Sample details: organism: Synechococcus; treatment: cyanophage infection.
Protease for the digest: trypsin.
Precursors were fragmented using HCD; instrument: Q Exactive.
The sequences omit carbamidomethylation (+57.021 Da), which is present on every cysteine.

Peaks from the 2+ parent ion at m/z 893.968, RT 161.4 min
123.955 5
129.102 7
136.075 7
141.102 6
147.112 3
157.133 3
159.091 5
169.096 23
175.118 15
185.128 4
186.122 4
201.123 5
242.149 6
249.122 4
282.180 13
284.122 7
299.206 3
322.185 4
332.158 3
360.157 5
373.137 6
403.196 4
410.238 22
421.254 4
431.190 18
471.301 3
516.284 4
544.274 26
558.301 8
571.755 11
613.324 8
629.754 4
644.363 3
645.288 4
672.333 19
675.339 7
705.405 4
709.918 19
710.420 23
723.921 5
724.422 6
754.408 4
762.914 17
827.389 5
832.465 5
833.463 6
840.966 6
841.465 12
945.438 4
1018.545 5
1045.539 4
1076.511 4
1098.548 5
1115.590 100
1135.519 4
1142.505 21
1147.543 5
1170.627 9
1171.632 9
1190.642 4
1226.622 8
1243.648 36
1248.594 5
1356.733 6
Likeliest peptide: FDPAIQPGQQANVVFR
Reliability: almost certain
Theoretical neutral mass: 1785.9162 Da; Intensity explained: 60%; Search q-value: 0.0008; Stretches of unproven order: F1-D2, G8-Q9, A11-V13
Explained peaks:
internal-PA-CO: 141.102
internal-AI-CO: 157.133
internal-PA: 169.096
y(1): 175.118
internal-AI: 185.128
internal-IQ: 242.149
internal-PAI: 282.180
internal-DPA: 284.122
y(2): 322.185
a(3): 332.158
b(3): 360.157
a(4): 403.196
internal-PAIQ: 410.238
y(3): 421.254
b(4): 431.190
b(5): 544.274
y(10)²⁺: 558.301
b(6): 672.333
y(6): 705.405
y(14)-NH3²⁺: 754.408
y(14)²⁺: 762.914
y(7): 833.463
y(9): 1018.545
y(10): 1115.590
y(11)-NH3: 1226.622
y(11): 1243.648
y(12): 1356.733